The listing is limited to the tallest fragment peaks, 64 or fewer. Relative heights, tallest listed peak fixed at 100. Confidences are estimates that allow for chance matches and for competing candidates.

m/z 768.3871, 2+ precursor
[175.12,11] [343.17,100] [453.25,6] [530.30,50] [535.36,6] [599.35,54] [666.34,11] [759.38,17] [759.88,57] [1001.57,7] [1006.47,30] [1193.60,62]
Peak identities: 175.12 (y1); 343.17 (b3); 530.30 (y4); 666.34 (b6); 759.38 (parent-H2O++); 759.88 (parent-NH3++); 1006.47 (b9); 1193.60 (y10)
Assignment: RADHSVPQDQINR - good, 90%
PTMs: none
Elemental formula: C62H102N24O22
Calculated mass: 1534.7601 Da
Mass error: -0.3 ppm
Share of listed intensity explained: 82%
Bonds covered: 4 of 12
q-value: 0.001
Species: Pseudomonas putida
Neutral mass: 1534.760 Da

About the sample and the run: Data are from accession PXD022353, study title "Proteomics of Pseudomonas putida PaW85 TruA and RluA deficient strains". Species of origin: Pseudomonas putida KT2440. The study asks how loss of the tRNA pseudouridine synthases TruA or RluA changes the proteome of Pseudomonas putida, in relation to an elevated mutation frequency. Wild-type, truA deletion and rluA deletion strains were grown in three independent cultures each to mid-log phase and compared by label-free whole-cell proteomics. Sample details: strain: PaW85 (KT2440 isogenic); material: whole cells; genotype: wild type; medium: M9 glucose + casamino acids; time: mid-log phase. Protease for the digest: trypsin. The spectra were recorded on LTQ Orbitrap XL.